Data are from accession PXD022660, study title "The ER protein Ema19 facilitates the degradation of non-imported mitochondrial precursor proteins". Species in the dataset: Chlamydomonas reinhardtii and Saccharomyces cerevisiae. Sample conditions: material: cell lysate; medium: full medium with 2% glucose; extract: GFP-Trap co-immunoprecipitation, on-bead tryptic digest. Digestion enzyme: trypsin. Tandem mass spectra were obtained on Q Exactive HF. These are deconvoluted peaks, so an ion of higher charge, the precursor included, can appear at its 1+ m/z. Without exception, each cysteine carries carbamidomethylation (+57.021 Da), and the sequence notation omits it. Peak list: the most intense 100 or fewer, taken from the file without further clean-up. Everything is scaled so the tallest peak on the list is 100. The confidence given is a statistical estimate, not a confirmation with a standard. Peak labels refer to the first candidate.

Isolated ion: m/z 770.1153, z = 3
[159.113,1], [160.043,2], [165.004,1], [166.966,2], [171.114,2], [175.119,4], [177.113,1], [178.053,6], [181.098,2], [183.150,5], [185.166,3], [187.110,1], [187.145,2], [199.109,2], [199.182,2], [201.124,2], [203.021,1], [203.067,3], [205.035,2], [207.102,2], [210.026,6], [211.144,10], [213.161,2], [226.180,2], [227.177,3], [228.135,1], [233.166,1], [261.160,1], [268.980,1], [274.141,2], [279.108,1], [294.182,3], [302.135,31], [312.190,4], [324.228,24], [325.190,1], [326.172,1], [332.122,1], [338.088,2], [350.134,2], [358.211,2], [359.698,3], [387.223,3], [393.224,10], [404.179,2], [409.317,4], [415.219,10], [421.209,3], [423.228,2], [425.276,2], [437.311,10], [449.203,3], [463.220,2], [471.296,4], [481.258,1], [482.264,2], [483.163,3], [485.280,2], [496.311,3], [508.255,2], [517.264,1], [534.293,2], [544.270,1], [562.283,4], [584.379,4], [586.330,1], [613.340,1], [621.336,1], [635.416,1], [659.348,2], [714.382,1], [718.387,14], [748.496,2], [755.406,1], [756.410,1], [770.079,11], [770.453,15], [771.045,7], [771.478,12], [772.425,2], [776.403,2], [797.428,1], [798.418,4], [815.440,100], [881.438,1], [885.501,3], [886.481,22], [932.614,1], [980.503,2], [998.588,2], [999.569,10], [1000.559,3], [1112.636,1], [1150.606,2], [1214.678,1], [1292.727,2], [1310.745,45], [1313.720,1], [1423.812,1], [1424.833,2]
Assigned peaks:
171.11	int. PT-CO
175.12	y1
181.10	int. PT-H2O
183.15	int. PI-CO
185.17	int. VI-CO
199.11	int. PT
199.18	int. IL-CO
203.07	b2
211.14	int. PI
213.16	int. VI
227.18	int. IL
233.17	int. IF-CO
261.16	int. IF
274.14	a3
294.18	int. IPT-H2O
302.14	b3
312.19	int. IPT
324.23	int. PIL
326.17	int. PID
358.21	int. IFP
359.70	y6++
387.22	a4
393.22	y3
415.22	b4
425.28	int. LIPT
437.31	int. PILI
471.30	int. IFPI
496.31	int. PTLLA
508.26	y4
534.29	a5
544.27	b5-H2O
562.28	b5
621.34	y5
635.42	int. PILIPT
659.35	b6
718.39	y6
772.43	b7
797.43	y7-H2O
798.42	y7-NH3
815.44	y7
885.50	b8
886.48	y8
998.59	b9
999.57	y9
1112.64	y10
1292.73	y12-H2O
1310.75	y12
1423.81	y13
Likeliest peptide: SDVIFPILIPTLLAPPIDAFR 0.99
Formula: C112H178N24O28
Calculated monoisotopic mass: 2307.3242 Da
Mass error: -0.1 ppm
Matched intensity: 73%
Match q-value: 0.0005
From protein: eIF-2-alpha kinase activator GCN1 (GCN1, P33892)
Organism: Saccharomyces cerevisiae
Stretches of unproven order: S1-D2, P10-T11, A19-F20